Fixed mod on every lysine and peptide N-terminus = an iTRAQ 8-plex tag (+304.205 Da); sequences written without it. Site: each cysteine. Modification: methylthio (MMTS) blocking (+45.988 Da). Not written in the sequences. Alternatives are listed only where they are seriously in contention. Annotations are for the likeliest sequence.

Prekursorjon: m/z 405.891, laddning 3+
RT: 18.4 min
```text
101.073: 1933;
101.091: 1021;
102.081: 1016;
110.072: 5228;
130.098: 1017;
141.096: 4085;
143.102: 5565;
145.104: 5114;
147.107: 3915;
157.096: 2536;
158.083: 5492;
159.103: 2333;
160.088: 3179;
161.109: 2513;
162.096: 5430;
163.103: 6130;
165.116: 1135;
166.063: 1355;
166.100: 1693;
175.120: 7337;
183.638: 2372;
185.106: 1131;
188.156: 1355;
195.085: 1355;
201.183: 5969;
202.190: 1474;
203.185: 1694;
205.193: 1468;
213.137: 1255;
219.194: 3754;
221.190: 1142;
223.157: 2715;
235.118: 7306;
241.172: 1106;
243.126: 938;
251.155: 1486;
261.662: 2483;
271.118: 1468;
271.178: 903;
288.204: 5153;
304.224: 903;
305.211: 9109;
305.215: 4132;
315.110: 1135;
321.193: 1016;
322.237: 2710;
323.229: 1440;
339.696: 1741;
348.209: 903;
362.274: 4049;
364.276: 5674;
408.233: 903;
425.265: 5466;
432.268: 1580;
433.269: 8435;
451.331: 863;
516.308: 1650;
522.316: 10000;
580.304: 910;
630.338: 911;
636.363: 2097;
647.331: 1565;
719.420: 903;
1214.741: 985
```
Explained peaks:
- y1, 175.120
- y2, 288.204
- y3, 425.265
- y3 2+, 213.137
- y4, 522.316
- y4 2+, 261.662
- y5, 636.363
- b1, 433.269
- b2, 580.304
- y2-NH3, 271.178
- y3-NH3, 408.233
- b2-CH4SO, 516.308
- H immonium, 110.072
- intact tag, 305.215
Putative IDs:
  QM[Oxidation]NPHIR, very high, 99%
Modifications: oxidation on M2
Chemical formula: C44[13C]7H86N17[15N]O14S
Monoisotopic mass: 1214.6497 Da
Intensity explained: 30%
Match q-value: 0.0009
Residues whose order the peaks leave open: none

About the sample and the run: Taxonomy: Homo sapiens. Cleaved with trypsin. Instrument used: TripleTOF 5600.